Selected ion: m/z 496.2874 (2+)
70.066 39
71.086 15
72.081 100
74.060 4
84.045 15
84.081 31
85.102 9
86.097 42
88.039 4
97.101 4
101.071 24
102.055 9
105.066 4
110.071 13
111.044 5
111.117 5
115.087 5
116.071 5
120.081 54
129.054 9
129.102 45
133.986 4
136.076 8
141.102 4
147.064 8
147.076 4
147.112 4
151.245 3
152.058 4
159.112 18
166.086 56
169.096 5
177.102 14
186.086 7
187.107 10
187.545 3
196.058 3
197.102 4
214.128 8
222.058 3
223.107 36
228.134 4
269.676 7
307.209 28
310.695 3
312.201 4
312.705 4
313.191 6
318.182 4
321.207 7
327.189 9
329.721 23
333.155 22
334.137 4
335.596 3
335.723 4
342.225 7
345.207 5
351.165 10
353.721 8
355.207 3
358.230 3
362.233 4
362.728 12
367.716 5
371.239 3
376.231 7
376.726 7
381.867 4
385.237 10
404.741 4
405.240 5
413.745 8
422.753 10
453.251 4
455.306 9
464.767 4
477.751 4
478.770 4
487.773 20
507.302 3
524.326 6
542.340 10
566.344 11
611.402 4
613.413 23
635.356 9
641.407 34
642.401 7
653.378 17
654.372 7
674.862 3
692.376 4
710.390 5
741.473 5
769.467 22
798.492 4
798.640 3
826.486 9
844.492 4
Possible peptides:
* GRKLSVQGF | 99%
Elemental formula: C44H74N14O12 | Error: -0.8 ppm | Matched intensity: 57% | Cleavages seen: 7 of 8 | Protein: Inositol hexakisphosphate kinase 2 (IP6K2, Q9UHH9) | Observed mass: 990.560 Da
Fragment assignments: 166.086 [y(1)] | 223.107 [y(2)] | 351.165 [y(3)] | 214.128 [b(2)] | 342.225 [b(3)] | 455.306 [b(4)] | 542.340 [b(5)] | 641.407 [b(6)] | 321.207 [b(6)²⁺] | 769.467 [b(7)] | 385.237 [b(7)²⁺] | 826.486 [b(8)] | 413.745 [b(8)²⁺] | 333.155 [y(3)-H2O] | 334.137 [y(3)-NH3] | 197.102 [b(2)-NH3] | 524.326 [b(5)-H2O] | 312.201 [b(6)-H2O²⁺] | 376.231 [b(7)-H2O²⁺] | 376.726 [b(7)-NH3²⁺] | 404.741 [b(8)-H2O²⁺] | 613.413 [a(6)] | 741.473 [a(7)] | 798.492 [a(8)] | 487.773 [prec-NH3²⁺] | 159.112 [internal SV-CO] | 169.096 [internal SV-H2O] | 186.086 [internal QG] | 187.107 [internal SV] | 228.134 [internal VQ] | 72.081 [Imm-V] | 84.045 [Imm-Q-NH3] | 84.081 [Imm-K-NH3] | 86.097 [Imm-L/I] | 101.071 [Imm-Q] | 120.081 [Imm-F]

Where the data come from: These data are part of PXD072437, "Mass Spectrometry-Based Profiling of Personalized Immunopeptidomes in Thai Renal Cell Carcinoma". Sampled organism(s): Homo sapiens. Experimental condition: material: kidney tumour tissue; clinical group: renal cell carcinoma; extract: HLA class I immunopeptides (W6/32 immunoprecipitation); fraction: 2. Enzyme: none (no digestion step). Instrument = Q Exactive HF.